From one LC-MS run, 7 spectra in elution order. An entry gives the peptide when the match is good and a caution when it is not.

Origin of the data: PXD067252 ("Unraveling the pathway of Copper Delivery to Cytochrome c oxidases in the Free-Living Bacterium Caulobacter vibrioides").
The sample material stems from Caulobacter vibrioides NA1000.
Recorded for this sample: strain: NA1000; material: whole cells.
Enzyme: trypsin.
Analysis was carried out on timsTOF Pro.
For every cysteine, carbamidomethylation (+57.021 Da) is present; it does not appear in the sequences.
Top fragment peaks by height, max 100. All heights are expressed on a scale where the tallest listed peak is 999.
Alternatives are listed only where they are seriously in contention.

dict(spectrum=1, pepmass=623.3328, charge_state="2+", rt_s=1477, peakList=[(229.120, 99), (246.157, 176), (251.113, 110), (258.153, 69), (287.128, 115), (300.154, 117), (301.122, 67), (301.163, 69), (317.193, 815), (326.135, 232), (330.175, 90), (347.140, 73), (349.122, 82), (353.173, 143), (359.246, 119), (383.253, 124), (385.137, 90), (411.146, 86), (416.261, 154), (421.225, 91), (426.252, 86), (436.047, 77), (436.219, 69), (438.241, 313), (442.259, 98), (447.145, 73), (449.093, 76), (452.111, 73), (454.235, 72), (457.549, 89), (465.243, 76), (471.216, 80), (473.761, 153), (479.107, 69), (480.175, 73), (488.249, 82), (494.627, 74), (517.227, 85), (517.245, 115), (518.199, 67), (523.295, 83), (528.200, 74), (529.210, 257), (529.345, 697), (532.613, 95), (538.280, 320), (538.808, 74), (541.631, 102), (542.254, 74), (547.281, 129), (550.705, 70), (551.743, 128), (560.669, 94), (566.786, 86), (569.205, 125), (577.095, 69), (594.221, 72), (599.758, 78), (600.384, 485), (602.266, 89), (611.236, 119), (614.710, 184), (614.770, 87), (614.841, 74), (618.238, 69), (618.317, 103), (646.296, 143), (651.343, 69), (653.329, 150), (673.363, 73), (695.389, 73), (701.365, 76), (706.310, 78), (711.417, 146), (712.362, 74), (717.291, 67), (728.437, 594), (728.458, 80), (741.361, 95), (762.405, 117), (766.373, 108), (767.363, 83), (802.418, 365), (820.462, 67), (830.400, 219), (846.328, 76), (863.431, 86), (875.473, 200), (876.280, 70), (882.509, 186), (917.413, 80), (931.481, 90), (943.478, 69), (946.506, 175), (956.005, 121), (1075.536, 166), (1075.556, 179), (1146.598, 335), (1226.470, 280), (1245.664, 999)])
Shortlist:
#1 VAEAM(ox)QALVAAR (almost certain)
Calculated monoisotopic mass: 1244.6547 Da
Backbone bonds with an ion: 10 of 11
Source protein: Uncharacterized protein (CCNA_03325, A0A0H3CBB1)
Assignments:
246.157  y2+
317.193  y3+
416.261  y4+
529.345  y5+
600.384  y6+
728.437  y7+
875.473  y8+
438.241  y8++
946.506  y9+
473.761  y9++
1075.556  y10+
538.280  y10++
1146.598  y11+
300.154  b3+
646.296  b6+
830.400  b8+
711.417  y7-NH3+
882.509  y9-CH4SO+
465.243  y9-NH3++
1245.664  parent+
347.140  int. AM(ox)Q

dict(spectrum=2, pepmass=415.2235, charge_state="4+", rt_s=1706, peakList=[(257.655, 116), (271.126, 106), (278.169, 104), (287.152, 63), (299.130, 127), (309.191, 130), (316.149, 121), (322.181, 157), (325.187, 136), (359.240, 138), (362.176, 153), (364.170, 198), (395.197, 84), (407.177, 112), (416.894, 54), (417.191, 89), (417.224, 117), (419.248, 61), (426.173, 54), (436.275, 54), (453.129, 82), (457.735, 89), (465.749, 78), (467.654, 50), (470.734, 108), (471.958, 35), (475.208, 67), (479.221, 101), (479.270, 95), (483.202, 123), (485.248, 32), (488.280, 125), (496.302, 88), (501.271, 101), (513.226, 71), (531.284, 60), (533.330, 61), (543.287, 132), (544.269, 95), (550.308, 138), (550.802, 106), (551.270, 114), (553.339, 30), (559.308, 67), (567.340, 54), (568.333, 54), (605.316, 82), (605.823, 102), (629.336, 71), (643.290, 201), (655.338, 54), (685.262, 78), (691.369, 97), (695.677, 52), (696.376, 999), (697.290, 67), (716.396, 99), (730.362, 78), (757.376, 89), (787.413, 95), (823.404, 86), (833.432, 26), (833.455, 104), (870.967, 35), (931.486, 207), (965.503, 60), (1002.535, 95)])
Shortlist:
#1 LVFAEPAPHEAHLAR (almost certain)
Calculated monoisotopic mass: 1656.8736 Da
Backbone bonds with an ion: 7 of 14
Source protein: protein O-GlcNAc transferase (CCNA_03834, A0A0H3CG57)
Assignments:
359.240  y3+
496.302  y4+
567.340  y5+
696.376  y6+
833.432  y7+
417.224  y7++
465.749  y8++
501.271  y9++
479.270  y4-NH3+
550.308  y5-NH3+
605.316  y11-H2O++
475.208  int. HEAH
605.823  y11-H2O++ 13C

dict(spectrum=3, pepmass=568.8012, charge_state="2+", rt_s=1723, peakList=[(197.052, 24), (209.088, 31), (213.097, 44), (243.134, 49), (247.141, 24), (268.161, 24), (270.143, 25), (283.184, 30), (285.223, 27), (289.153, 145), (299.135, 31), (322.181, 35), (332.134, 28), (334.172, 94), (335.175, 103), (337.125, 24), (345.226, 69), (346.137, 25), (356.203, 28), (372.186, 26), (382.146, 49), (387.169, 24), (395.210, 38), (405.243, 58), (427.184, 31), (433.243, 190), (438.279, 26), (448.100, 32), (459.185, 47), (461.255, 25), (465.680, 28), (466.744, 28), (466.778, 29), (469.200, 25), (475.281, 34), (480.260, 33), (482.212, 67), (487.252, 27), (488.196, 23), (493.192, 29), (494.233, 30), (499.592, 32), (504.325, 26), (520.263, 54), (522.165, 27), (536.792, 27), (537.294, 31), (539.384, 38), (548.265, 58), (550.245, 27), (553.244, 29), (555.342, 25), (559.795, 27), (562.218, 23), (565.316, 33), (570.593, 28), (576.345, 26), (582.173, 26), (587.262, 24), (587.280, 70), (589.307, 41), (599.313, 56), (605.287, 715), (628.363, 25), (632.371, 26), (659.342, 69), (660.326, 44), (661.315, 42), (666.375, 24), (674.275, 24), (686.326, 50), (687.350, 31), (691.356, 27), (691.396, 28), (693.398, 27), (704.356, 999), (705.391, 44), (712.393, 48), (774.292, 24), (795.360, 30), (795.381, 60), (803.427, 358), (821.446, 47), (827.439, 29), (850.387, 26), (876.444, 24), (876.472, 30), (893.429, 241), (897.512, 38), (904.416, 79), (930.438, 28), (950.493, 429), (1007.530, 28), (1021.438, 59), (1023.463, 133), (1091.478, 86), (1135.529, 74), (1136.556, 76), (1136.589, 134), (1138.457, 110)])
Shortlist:
#1 SVFVVGDGASAK (almost certain)
Calculated monoisotopic mass: 1135.5873 Da
Backbone bonds with an ion: 6 of 11
Source protein: Aminoacyl peptidase (CCNA_02753, A0A0H3C9W9)
Assignments:
548.265  y6+
605.287  y7+
803.427  y9+
950.493  y10+
334.172  b3+
433.243  b4+
704.356  b7+
587.280  y7-H2O+
466.744  y10-H2O++
559.795  parent-H2O++
1136.589  parent+
247.141  int. VF

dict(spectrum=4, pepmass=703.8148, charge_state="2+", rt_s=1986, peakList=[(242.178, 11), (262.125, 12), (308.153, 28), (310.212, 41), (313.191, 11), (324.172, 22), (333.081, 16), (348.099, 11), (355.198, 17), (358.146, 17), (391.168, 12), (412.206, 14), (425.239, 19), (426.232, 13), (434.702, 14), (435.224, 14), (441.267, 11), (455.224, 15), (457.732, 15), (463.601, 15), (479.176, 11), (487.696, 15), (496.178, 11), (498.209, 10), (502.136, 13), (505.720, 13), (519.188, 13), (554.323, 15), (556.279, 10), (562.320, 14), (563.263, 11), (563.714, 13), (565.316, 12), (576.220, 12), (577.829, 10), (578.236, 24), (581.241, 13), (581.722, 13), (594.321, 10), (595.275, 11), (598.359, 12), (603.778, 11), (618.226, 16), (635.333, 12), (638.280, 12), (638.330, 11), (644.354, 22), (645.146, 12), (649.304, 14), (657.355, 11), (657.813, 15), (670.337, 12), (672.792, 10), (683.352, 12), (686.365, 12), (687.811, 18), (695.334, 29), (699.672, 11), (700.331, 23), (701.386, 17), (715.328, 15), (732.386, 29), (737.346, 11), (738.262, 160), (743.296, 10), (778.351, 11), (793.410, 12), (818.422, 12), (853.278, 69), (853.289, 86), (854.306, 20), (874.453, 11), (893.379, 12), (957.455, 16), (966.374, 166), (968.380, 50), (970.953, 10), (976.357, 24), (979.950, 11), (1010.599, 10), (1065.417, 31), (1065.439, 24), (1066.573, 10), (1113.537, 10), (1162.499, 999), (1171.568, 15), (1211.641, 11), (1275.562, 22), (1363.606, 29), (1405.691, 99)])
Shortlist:
#1 MLPVIDCGCGER (about even)
#2 MLPVIDCDCGAR (about even)
Assignments for the first candidate:
578.236  y5+
738.262  y6+
853.289  y7+
966.374  y8+
1065.439  y9+
1162.499  y10+
324.172  b3-H2O+
310.212  int. LPV
425.239  int. PVID

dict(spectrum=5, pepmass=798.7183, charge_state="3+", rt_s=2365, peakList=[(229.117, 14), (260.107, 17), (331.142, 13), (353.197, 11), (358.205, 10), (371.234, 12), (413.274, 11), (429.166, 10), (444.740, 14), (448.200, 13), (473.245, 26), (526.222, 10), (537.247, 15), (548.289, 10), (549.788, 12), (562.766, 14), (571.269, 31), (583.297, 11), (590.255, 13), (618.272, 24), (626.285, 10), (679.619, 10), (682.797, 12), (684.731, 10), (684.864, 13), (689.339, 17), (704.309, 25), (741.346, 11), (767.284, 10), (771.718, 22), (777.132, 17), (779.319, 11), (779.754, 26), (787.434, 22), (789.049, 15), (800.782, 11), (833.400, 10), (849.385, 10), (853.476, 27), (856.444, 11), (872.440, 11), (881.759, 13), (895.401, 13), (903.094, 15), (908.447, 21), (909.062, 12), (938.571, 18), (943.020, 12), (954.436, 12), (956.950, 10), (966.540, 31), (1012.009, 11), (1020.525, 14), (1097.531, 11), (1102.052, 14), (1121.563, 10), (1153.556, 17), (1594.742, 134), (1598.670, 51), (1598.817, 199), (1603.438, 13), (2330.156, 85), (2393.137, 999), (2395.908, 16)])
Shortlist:
#1 MAGLRPAGVICEIMKDDGSM(ox)AR (highly likely)
Calculated monoisotopic mass: 2393.1324 Da
Backbone bonds with an ion: 8 of 21
Source protein: Multifunctional fusion protein (ribA, A0A0H3C6U2)
Assignments:
537.247  y5+
767.284  y7+
895.401  y8+
448.200  y8++
849.385  y15++
260.107  b3+
853.476  b9+
966.540  b10+
684.864  b13++
473.245  y5-CH4SO+

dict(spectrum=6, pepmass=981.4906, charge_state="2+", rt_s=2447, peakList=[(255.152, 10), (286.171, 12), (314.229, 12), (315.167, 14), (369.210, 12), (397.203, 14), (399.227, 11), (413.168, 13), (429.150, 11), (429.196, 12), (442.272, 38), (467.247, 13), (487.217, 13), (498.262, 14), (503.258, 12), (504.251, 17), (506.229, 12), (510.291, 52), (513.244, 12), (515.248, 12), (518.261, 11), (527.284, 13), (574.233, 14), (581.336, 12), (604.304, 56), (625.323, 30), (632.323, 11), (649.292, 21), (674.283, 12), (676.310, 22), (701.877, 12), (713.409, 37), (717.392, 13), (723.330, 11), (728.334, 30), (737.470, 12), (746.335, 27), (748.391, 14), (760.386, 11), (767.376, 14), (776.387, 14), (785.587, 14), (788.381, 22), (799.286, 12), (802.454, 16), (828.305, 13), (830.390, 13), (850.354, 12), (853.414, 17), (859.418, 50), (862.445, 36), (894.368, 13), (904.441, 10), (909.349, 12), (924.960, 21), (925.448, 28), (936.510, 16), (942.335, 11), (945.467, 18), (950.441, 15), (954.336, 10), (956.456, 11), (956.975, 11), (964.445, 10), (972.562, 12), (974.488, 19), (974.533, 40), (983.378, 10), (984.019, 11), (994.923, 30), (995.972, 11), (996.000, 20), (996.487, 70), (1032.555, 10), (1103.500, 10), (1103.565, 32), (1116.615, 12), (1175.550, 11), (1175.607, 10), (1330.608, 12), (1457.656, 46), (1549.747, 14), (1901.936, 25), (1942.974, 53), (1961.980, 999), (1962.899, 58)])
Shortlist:
#1 LPADLDYAEIGSLSNEVR (highly likely)
Calculated monoisotopic mass: 1960.9742 Da
Backbone bonds with an ion: 9 of 17
Source protein: tRNA uridine 5-carboxymethylaminomethyl modification enzyme MnmG (mnmG, B8GW33)
Assignments:
604.304  y5+
717.392  y6+
974.533  y9+
1103.565  y10+
924.960  y17++
397.203  b4+
510.291  b5+
625.323  b6+
788.381  b7+
859.418  b8+
369.210  a4+
760.386  a7+
1961.980  parent+

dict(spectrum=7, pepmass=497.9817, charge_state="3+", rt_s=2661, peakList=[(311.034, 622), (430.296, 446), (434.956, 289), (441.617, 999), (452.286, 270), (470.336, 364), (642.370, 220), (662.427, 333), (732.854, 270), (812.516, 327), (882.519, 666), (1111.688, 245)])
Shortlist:
#1 AVPLISVWRPLLK (highly likely)
Calculated monoisotopic mass: 1490.9337 Da
Backbone bonds with an ion: 3 of 12
Source protein: Glycosyltransferase hfsG (hfsG, A0A0H3C998)
Assignments:
470.336  y4+
812.516  y6+
1111.688  y9+
662.427  b7-H2O+